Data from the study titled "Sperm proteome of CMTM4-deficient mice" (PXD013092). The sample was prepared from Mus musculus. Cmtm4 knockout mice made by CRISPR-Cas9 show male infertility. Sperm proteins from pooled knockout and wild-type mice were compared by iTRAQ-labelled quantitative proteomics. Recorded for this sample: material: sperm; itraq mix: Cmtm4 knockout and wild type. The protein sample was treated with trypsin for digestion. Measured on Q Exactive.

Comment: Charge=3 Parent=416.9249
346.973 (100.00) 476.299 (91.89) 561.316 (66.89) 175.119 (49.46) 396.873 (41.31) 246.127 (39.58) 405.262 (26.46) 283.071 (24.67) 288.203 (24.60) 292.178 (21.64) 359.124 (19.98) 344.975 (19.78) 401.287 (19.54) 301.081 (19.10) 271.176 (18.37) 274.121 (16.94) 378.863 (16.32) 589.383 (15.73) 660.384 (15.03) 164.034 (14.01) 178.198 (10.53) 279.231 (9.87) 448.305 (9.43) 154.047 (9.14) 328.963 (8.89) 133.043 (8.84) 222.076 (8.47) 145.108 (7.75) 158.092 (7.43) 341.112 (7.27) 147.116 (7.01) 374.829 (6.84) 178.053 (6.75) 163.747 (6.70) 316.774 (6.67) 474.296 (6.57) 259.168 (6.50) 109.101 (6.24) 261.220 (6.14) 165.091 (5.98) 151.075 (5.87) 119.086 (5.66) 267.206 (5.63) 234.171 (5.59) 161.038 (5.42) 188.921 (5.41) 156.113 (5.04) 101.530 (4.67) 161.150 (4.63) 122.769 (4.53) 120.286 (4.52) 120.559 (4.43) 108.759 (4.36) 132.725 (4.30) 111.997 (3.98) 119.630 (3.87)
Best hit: (itraq4)-FLALVC(cam)ILR (0.99)
Modified residues: an iTRAQ 4-plex tag on the N-terminus and carbamidomethylation on C6 | Precursor mass error: -1.4 ppm | Share of listed intensity explained: 49% | Backbone bonds with an ion: 8 of 8 | From protein: Ras-related GTP-binding protein C (Rragc, Q99K70) | Protein's organism: Mus musculus | Order taken from the database: none
Peak assignments: imm(C(cam)) at 133.04, cleaved tag at 145.11, y1-NH3 at 158.09, y1 at 175.12, int C(cam)I-CO at 246.13, y2-NH3 at 271.18, int C(cam)I at 274.12, y2 at 288.20, b1 at 292.18, y3 at 401.29, b2 at 405.26, a3 at 448.31, b3 at 476.30, y4 at 561.32, b4 at 589.38, y5 at 660.38